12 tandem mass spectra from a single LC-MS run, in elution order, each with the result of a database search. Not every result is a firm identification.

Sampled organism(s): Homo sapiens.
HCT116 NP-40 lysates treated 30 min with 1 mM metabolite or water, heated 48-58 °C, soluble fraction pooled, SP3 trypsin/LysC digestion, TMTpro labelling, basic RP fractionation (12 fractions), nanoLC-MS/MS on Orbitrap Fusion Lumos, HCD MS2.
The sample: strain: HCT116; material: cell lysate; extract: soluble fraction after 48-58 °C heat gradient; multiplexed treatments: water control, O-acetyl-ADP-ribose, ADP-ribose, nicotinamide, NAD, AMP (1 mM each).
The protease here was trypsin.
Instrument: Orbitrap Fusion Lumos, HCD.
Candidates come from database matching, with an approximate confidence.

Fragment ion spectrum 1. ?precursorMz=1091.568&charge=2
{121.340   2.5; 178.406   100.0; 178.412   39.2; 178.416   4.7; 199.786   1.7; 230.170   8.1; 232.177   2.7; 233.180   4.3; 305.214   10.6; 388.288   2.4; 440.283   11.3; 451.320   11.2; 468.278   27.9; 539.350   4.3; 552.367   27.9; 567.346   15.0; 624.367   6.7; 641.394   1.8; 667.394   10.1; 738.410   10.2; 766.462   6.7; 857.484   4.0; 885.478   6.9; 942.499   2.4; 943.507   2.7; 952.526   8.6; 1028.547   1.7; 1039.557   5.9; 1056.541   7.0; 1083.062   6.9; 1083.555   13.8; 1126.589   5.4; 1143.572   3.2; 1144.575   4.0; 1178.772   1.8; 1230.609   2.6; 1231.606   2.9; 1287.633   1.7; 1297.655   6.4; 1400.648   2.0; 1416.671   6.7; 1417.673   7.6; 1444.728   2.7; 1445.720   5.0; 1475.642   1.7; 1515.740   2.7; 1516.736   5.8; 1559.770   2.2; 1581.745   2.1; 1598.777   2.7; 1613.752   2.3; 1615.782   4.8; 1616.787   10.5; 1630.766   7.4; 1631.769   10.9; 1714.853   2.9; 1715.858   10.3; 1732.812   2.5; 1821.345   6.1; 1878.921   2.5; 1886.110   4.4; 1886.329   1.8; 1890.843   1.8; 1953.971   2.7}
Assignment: (tmtpro)-C(cam)VGNFGNSSGEVDTK(tmtpro) via the M+3 peak 0.90
Marked peaks: 305.214 [tag ion]; 451.320 [y1]; 552.367 [y2]; 667.394 [y3]; 766.462 [y4]; 952.526 [y6]; 1039.557 [y7]; 1126.589 [y8]; 1297.655 [y10]; 1444.728 [y11]; 1445.720 [y11 M+1]; 1615.782 [y13]; 1616.787 [y13 M+1]; 1714.853 [y14]; 1715.858 [y14 M+1]

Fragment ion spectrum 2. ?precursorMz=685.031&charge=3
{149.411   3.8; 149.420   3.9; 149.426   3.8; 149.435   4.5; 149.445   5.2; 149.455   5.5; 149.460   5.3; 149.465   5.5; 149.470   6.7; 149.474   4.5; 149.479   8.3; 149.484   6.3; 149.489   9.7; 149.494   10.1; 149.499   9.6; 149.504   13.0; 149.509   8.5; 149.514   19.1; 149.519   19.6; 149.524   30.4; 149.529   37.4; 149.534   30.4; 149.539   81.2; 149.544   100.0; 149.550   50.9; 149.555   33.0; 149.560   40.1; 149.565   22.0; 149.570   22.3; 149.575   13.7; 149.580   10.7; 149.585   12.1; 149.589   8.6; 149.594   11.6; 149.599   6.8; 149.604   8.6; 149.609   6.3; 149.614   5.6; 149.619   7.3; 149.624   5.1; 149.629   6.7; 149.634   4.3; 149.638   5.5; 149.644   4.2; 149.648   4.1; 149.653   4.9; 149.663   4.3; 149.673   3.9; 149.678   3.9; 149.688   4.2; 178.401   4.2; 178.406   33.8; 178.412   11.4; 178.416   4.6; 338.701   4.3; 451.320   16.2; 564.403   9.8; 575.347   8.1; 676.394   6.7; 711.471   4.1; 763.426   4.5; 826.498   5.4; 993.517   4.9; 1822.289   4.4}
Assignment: (tmtpro)-GNVTSTESM(ox)DFLK(tmtpro) 0.90
Marked peaks: 451.320 [y1]; 564.403 [y2]; 575.347 [b3]; 676.394 [b4]; 711.471 [y3]; 763.426 [b5]; 826.498 [y4]; 993.517 [b7]

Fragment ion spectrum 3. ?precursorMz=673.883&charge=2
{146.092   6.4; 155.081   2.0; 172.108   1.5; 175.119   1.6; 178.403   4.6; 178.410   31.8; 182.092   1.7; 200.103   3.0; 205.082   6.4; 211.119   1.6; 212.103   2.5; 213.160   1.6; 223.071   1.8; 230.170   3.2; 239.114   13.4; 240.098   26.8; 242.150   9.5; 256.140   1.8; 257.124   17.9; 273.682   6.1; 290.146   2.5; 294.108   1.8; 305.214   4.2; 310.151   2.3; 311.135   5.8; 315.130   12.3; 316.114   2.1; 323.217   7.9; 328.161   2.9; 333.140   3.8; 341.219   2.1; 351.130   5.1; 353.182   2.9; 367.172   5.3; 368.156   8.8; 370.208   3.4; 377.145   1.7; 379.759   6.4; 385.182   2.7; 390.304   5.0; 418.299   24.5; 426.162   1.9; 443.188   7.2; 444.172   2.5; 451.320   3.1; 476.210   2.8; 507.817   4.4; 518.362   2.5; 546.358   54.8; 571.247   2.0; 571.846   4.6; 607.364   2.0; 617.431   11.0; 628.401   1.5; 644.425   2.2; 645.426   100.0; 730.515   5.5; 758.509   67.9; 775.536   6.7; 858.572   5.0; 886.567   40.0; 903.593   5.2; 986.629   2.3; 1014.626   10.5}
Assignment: (tmtpro)-IQVLQQQAD 0.99
Marked peaks: 172.108 [internal-QA-CO]; 200.103 [internal-QA]; 205.082 [y2]; 213.160 [internal-VL]; 242.150 [internal-LQ]; 257.124 [internal-QQ]; 305.214 [tag ion]; 315.130 [y3-H2O]; 316.114 [y3-NH3]; 328.161 [internal-QQA]; 333.140 [y3]; 341.219 [internal-QVL]; 370.208 [internal-LQQ]; 385.182 [internal-QQQ]; 390.304 [a1]; 418.299 [b1]; 443.188 [y4-H2O]; 444.172 [y4-NH3]; 518.362 [a2]; 546.358 [b2]; 571.247 [y5-H2O]; 617.431 [a3]; 628.401 [b3-NH3]; 645.426 [b3]; 730.515 [a4]; 758.509 [b4]; 858.572 [a5]; 886.567 [b5]; 986.629 [a6]; 1014.626 [b6]

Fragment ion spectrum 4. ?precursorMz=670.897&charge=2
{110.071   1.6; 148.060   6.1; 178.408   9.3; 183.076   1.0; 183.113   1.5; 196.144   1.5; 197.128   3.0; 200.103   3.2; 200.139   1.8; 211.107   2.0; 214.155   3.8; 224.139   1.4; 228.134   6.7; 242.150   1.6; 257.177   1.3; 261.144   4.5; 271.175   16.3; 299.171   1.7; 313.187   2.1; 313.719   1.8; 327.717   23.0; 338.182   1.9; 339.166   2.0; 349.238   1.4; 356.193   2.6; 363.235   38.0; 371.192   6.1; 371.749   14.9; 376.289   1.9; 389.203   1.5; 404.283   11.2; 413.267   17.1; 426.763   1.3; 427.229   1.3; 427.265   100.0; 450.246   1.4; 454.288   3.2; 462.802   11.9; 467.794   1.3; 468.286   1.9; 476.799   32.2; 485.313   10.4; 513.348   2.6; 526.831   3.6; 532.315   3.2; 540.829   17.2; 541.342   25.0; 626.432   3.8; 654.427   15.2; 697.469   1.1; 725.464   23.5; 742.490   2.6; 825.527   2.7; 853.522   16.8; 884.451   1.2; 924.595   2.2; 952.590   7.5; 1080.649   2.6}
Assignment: (tmtpro)-VHLAQVQIE 0.99
Marked peaks: 110.071 [imm. H]; 148.060 [y1]; 200.103 [internal-AQ]; 200.139 [internal-QV-CO]; 214.155 [internal-QI-CO]; 228.134 [internal-QV]; 242.150 [internal-QI]; 261.144 [y2]; 299.171 [internal-AQV]; 313.187 [internal-LAQ]; 356.193 [internal-QVQ]; 363.235 [b4^2+]; 371.192 [y3-H2O]; 376.289 [a1]; 389.203 [y3]; 404.283 [b1]; 427.229 [internal-AQVQ]; 427.265 [b5^2+]; 450.246 [internal-HLAQ]; 467.794 [b6-H2O^2+]; 468.286 [b6-NH3^2+]; 476.799 [b6^2+]; 513.348 [a2]; 532.315 [b7-NH3^2+]; 540.829 [b7^2+]; 541.342 [b2]; 626.432 [a3]; 654.427 [b3]; 697.469 [a4]; 725.464 [b4]; 825.527 [a5]; 853.522 [b5]; 924.595 [a6]; 952.590 [b6]; 1080.649 [b7]

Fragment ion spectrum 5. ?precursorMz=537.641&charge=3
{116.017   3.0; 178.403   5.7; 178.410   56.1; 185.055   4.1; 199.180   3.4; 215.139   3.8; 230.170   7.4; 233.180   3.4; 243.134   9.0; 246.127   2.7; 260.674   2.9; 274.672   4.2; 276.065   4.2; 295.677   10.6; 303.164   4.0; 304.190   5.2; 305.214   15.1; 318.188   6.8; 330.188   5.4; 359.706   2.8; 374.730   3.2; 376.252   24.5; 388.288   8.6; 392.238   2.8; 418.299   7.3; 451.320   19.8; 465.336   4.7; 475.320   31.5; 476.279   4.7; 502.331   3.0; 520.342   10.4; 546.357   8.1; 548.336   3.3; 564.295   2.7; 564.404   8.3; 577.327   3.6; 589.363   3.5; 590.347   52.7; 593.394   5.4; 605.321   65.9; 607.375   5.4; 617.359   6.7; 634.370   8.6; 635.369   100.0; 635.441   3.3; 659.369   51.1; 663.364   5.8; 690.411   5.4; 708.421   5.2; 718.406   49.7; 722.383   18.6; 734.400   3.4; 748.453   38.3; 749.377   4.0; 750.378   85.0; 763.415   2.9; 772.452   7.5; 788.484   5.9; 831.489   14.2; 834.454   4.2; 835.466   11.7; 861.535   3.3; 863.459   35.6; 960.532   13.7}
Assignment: (tmtpro)-AVDC(cam)LLDS(-h2o)K(tmtpro) 0.85
Marked peaks: 185.055 [internal-DS(-h2o)]; 260.674 [y2^2+]; 276.065 [internal-DC(cam)]; 305.214 [tag ion]; 318.188 [y3^2+]; 374.730 [y4^2+]; 376.252 [b1]; 451.320 [y1]; 475.320 [b2]; 502.331 [y2-H2O]; 520.342 [y2]; 590.347 [b3]; 617.359 [y3-H2O]; 635.369 [y3]; 722.383 [a4]; 748.453 [y4]; 750.378 [b4]; 835.466 [a5]; 861.535 [y5]; 863.459 [b5]

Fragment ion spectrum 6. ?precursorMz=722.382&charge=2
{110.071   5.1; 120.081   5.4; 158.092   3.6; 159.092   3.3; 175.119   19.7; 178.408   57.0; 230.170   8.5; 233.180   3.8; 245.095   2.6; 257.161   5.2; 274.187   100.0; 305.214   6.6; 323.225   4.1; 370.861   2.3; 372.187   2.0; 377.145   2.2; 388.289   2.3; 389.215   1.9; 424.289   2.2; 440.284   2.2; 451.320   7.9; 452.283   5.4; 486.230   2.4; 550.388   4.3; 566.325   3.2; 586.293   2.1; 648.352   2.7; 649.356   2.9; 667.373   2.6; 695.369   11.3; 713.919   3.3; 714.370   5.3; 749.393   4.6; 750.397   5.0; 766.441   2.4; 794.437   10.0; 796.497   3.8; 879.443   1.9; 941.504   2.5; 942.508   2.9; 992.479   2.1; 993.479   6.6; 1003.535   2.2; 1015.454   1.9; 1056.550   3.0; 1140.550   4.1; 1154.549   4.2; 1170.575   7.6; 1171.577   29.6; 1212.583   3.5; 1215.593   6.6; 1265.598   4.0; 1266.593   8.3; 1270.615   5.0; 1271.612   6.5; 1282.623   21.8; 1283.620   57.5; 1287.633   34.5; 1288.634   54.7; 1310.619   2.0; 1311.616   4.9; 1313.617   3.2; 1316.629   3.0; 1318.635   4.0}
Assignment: (tmtpro)-FNEVFNDVR 0.99
Marked peaks: 120.081 [imm. F]; 158.092 [y1-NH3]; 175.119 [y1]; 257.161 [y2-NH3]; 274.187 [y2]; 305.214 [tag ion]; 372.187 [y3-NH3]; 377.145 [internal-FND]; 389.215 [y3]; 424.289 [a1]; 452.283 [b1]; 486.230 [y4-NH3]; 566.325 [b2]; 667.373 [a3]; 695.369 [b3]; 749.393 [y6]; 766.441 [a4]; 794.437 [b4]; 941.504 [b5]; 942.508 [b5 M+1]; 992.479 [y8]; 1170.575 [b7]

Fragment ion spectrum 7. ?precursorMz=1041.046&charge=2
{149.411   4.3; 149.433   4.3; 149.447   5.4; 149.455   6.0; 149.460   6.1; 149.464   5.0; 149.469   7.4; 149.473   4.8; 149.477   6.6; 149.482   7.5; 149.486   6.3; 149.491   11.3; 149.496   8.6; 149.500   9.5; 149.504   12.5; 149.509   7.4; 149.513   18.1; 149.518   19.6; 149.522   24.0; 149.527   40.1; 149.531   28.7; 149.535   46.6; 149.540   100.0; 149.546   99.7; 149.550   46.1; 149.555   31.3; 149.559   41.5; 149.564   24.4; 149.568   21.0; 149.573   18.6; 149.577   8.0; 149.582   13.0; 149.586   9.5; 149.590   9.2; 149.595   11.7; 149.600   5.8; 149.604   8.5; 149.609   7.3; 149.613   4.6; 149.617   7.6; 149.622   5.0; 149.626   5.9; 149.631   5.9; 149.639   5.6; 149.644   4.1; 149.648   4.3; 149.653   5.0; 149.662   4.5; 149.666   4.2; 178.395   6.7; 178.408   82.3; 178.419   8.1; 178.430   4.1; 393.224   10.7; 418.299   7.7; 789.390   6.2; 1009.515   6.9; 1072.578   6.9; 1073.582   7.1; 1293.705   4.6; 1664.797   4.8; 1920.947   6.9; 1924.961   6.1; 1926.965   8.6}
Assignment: (tmtpro)-LSTNSSDLVAPSPDAFR 0.50
Marked peaks: 393.224 [y3]; 418.299 [b1]; 789.390 [y7]; 1009.515 [b7]; 1072.578 [y10]; 1073.582 [y10 M+1]

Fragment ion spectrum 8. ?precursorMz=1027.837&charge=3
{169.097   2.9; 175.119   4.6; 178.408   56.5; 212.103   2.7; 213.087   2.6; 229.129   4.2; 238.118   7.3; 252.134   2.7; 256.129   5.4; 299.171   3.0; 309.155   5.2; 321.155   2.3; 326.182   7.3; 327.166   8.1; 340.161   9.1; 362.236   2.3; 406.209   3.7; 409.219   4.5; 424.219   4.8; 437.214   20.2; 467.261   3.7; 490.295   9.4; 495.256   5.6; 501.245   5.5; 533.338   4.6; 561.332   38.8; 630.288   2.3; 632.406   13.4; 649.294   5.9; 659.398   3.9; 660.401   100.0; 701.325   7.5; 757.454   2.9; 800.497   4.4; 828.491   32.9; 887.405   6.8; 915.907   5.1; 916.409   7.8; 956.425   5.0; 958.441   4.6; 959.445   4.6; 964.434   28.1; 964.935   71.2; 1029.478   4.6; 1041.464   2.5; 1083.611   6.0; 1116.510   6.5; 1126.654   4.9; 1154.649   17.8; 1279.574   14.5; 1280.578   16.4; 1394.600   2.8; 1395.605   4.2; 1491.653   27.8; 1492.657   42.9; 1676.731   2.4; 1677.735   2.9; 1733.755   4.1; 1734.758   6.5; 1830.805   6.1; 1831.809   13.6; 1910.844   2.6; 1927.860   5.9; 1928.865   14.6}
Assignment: (tmtpro)-GQAVPAPTGAPPGGQPDYSAAWAEYYR 0.99
Marked peaks: 169.097 [internal-PA]; 175.119 [y1]; 212.103 [internal-PGG]; 213.087 [internal-PD]; 238.118 [internal-PTG-H2O]; 252.134 [internal-PPG]; 256.129 [internal-PTG]; 299.171 [internal-QAV]; 309.155 [internal-PPGG]; 321.155 [y2-NH3]; 327.166 [internal-APTG]; 340.161 [internal-PGGQ]; 362.236 [b1]; 424.219 [internal-PAPTG]; 437.214 [internal-PPGGQ]; 490.295 [b2]; 495.256 [internal-PAPTGA]; 501.245 [y3]; 533.338 [a3]; 561.332 [b3]; 630.288 [y4]; 632.406 [a4]; 660.401 [b4]; 701.325 [y5]; 757.454 [b5]; 800.497 [a6]; 828.491 [b6]; 887.405 [y6]; 915.907 [y16^2+]; 916.409 [y16^2+ M+1]; 958.441 [y7]; 959.445 [y7 M+1]; 964.434 [y17^2+]; 1029.478 [y8]; 1083.611 [b9]; 1116.510 [y9]; 1126.654 [a10]; 1154.649 [b10]; 1279.574 [y10]; 1280.578 [y10 M+1]; 1394.600 [y11]; 1395.605 [y11 M+1]; 1491.653 [y12]; 1492.657 [y12 M+1]; 1676.731 [y14]; 1677.735 [y14 M+1]; 1733.755 [y15]; 1734.758 [y15 M+1]; 1830.805 [y16]; 1910.844 [y17-NH3]; 1927.860 [y17]

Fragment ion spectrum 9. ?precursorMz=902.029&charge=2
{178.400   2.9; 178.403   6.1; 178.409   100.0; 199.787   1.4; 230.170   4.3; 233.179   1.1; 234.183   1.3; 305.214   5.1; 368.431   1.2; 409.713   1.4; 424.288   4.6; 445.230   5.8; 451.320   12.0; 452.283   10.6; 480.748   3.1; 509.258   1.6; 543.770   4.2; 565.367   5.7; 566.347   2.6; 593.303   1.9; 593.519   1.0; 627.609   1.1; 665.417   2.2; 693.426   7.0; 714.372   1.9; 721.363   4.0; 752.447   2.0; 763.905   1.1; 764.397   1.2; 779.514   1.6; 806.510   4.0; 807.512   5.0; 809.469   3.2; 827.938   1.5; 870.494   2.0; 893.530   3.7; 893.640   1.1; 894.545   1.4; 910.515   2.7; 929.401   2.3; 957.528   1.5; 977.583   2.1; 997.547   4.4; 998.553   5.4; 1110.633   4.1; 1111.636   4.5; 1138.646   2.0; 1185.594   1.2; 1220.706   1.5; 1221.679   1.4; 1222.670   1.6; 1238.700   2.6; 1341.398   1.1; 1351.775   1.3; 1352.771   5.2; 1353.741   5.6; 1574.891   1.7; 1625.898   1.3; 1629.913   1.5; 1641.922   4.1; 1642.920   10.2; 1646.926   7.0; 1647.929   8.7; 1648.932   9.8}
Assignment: (tmtpro)-FLQLSTGSVDK(tmtpro) 0.99
Marked peaks: 305.214 [tag ion]; 424.288 [a1]; 451.320 [y1]; 452.283 [b1]; 565.367 [b2]; 566.347 [y2]; 665.417 [y3]; 693.426 [b3]; 752.447 [y4]; 806.510 [b4]; 809.469 [y5]; 910.515 [y6]; 997.547 [y7]; 998.553 [y7 M+1]; 1110.633 [y8]; 1111.636 [y8 M+1]; 1138.646 [b8]; 1238.700 [y9]; 1351.775 [y10]

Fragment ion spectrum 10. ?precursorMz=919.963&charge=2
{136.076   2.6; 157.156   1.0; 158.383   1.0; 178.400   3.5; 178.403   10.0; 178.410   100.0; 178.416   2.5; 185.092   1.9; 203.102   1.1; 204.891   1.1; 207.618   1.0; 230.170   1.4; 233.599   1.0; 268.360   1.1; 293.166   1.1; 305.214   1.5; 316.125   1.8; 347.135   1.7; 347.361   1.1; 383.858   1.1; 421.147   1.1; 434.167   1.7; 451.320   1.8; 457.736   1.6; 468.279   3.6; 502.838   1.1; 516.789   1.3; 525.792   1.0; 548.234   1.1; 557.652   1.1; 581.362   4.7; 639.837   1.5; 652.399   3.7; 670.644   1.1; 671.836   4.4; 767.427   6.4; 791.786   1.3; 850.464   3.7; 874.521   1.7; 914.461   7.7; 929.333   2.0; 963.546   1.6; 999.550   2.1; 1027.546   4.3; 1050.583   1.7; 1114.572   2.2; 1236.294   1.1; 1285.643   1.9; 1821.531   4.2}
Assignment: (tmtpro)-YIADM(ox)ISGNGYTTI 0.99
Marked peaks: 136.076 [imm. Y]; 305.214 [tag ion]; 468.279 [b1]; 581.362 [b2]; 652.399 [b3]; 767.427 [b4]; 850.464 [b5-CH4SO]; 914.461 [b5]; 963.546 [b6-CH4SO]; 999.550 [a6]; 1027.546 [b6]; 1050.583 [b7-CH4SO]; 1114.572 [b7]; 1285.643 [b9]

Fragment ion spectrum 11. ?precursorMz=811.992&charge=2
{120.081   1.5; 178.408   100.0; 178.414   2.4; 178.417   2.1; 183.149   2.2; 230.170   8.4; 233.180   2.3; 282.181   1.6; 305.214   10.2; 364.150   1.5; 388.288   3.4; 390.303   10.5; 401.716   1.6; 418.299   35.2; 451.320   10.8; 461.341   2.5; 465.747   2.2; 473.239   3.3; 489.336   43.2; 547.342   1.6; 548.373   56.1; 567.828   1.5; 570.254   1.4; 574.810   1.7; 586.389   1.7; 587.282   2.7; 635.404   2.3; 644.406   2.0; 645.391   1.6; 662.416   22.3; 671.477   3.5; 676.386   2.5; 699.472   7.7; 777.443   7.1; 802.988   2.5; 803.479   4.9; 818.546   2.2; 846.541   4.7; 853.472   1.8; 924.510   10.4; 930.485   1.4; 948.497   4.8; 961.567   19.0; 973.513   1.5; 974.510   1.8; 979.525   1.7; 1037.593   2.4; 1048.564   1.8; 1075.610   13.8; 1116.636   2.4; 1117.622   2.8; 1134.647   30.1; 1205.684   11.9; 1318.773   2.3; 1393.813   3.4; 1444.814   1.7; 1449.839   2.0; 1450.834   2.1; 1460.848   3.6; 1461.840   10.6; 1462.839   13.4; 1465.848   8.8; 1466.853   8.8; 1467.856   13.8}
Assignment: (tmtpro)-LAPLFDNPK(tmtpro) 0.99
Marked peaks: 120.081 [imm. F]; 282.181 [internal-APL]; 305.214 [tag ion]; 390.303 [a1]; 418.299 [b1]; 451.320 [y1]; 461.341 [a2]; 473.239 [internal-PLFD]; 489.336 [b2]; 548.373 [y2]; 567.828 [y7^2+]; 586.389 [b3]; 587.282 [internal-PLFDN]; 644.406 [y3-H2O]; 645.391 [y3-NH3]; 662.416 [y3]; 671.477 [a4]; 699.472 [b4]; 777.443 [y4]; 802.988 [precursor-H2O^2+]; 803.479 [precursor-NH3^2+]; 818.546 [a5]; 846.541 [b5]; 924.510 [y5]; 961.567 [b6]; 1037.593 [y6]; 1075.610 [b7]; 1116.636 [y7-H2O]; 1117.622 [y7-NH3]; 1134.647 [y7]; 1205.684 [y8]

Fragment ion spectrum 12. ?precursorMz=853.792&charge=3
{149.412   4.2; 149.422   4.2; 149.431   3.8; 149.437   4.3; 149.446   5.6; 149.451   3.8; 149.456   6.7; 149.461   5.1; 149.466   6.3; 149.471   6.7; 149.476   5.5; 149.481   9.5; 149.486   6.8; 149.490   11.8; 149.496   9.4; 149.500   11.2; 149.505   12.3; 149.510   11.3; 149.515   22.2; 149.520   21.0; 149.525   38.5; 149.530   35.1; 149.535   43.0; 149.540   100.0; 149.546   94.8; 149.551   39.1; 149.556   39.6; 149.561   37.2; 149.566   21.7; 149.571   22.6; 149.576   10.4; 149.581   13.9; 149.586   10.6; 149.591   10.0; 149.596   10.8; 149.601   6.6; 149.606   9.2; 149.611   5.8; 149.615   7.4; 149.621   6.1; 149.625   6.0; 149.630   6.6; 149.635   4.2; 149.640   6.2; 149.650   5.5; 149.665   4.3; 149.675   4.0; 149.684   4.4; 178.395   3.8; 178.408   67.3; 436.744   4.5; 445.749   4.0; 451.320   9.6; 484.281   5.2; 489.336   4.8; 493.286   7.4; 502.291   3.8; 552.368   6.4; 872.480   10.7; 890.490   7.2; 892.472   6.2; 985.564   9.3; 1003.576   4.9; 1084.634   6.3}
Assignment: no peptide assigned